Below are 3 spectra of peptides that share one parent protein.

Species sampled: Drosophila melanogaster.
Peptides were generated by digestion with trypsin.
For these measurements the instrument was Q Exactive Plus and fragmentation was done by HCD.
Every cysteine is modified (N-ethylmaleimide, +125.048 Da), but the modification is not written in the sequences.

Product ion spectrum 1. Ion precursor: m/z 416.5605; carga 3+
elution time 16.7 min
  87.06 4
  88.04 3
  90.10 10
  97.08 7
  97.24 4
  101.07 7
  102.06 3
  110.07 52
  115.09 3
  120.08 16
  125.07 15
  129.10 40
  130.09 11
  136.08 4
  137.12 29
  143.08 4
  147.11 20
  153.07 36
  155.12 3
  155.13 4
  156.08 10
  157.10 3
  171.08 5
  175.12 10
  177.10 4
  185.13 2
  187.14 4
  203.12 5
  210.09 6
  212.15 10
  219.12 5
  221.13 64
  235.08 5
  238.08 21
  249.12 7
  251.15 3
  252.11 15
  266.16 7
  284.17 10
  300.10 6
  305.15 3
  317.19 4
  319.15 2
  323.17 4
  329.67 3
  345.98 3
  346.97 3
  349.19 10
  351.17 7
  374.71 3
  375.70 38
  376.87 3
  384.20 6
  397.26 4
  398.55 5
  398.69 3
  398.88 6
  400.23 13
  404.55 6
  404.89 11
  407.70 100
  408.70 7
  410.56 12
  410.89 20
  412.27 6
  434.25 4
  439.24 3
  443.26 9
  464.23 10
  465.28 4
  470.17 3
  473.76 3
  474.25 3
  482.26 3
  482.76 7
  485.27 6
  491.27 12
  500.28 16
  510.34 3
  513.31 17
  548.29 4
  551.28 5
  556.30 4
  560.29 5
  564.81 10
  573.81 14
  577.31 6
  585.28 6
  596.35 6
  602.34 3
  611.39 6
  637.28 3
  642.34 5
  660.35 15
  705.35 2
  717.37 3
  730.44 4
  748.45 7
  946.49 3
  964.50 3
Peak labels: 147.11: y1 +K | 284.17: y2 +H | 397.26: y3 +I | 510.34: y4 +L | 611.39: y5 +T | 748.45: y6 +H | 443.26: y7++ +H | 500.28: y8++ +N | 573.81: y9++ +F | 249.12: b2 +TF | 637.28: b5 +NHH | 319.15: b5++ | 964.50: b8 +TLI | 551.28: b9++ +H | 129.10: y1-H2O | 130.09: y1-NH3 | 266.16: y2-H2O | 730.44: y6-H2O | 434.25: y7-H2O++ | 491.27: y8-H2O++ | 564.81: y9-H2O++ | 946.49: b8-H2O | 221.13: a2 | 410.56: p-H2O+++ | 465.28: int(HTLI) | 87.06: immonium N | 110.07: immonium H | 120.08: immonium F
Shortlist: {"TFNHHTLIHK": 0.99}

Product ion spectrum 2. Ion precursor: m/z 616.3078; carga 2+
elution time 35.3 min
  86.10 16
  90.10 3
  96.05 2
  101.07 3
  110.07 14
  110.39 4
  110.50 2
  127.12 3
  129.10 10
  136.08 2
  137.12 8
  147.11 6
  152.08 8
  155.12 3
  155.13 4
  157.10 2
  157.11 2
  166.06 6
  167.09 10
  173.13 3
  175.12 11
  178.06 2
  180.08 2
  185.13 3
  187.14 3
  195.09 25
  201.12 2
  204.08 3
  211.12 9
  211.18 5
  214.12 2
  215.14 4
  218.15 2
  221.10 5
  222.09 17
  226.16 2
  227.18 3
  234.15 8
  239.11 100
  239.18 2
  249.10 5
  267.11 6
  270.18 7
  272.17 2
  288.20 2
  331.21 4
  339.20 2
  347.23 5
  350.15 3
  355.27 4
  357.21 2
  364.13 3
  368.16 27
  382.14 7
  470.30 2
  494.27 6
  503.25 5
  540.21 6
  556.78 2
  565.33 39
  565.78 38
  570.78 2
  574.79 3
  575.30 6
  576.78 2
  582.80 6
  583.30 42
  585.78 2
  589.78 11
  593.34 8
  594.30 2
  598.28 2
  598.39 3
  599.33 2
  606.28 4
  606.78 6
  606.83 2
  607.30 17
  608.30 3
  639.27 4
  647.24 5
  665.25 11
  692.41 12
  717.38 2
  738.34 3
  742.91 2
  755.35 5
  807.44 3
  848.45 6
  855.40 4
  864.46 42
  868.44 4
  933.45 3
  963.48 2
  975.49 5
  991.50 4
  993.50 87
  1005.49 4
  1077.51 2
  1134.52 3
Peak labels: 175.12: y1 +R | 331.21: y3 +GV | 494.27: y4 +Y | 593.34: y5 +V | 692.41: y6 +V | 807.44: y7 +D | 864.46: y8 +G | 993.50: y9 +E | 565.78: y10++ +H | 239.11: b2 +TH | 368.16: b3 +E | 540.21: b5 +GD | 639.27: b6 +V | 738.34: b7 +V | 157.11: y1-H2O | 975.49: y9-H2O | 556.78: y10-H2O++ | 221.10: b2-H2O | 350.15: b3-H2O | 211.12: a2 | 607.30: p-H2O++ | 129.10: int(GV-CO) | 157.10: int(GV) | 249.10: int(HE-H2O) | 267.11: int(HE) | 110.07: immonium H | 136.08: immonium Y
Shortlist: {"THEGDVVYGVR": 0.99}

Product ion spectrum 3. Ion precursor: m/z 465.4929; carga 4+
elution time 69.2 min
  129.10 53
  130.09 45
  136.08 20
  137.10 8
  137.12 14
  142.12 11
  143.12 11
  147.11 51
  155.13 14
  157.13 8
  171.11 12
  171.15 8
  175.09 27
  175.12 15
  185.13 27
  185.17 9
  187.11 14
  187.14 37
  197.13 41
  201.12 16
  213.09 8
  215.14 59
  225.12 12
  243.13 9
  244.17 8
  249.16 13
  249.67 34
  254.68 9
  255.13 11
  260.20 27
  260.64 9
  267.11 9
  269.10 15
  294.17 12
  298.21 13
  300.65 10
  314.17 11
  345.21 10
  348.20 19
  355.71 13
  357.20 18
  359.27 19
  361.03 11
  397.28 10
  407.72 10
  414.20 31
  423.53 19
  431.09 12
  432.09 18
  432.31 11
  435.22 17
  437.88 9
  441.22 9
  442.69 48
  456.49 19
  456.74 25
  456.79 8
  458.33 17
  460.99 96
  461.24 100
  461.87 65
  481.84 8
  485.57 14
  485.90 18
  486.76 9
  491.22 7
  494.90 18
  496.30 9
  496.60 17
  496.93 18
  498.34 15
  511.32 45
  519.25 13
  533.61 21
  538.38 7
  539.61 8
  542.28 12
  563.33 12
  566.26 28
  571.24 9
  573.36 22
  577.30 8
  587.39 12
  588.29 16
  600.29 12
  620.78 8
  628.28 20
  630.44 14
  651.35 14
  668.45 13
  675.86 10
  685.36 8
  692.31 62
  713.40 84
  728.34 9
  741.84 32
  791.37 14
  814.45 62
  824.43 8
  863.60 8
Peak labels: 147.11: y1 +K | 260.20: y2 +L | 359.27: y3 +V | 458.33: y4 +V | 573.36: y5 +D | 355.71: y6++ +H | 486.76: y8++ +FD | 675.86: y11++ +HLQ | 496.60: y12+++ +H | 539.61: y13+++ +E | 577.30: y14+++ +L | 243.13: b2 +EL | 129.10: y1-H2O | 130.09: y1-NH3 | 542.28: y9-NH3++ | 225.12: b2-H2O | 491.22: b4-H2O | 628.28: b5-H2O | 435.22: b7-H2O++ | 566.26: b9-H2O++ | 692.31: b11-H2O++ | 741.84: b12-H2O++ | 791.37: b13-H2O++ | 215.14: a2 | 460.99: p-H2O++++ | 461.24: p-NH3++++ | 314.17: int(DVV) | 496.93: y12+++ isotope
Shortlist: {"ELEHHLQFDHDVVLK": 0.99}

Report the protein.
Serendipity locus protein delta (Sry-delta, P07664).

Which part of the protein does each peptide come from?
TFNHHTLIHK (322-331), THEGDVVYGVR (358-368), ELEHHLQFDHDVVLK (419-433).

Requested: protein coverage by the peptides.
36 of the 433 residues, or 8%.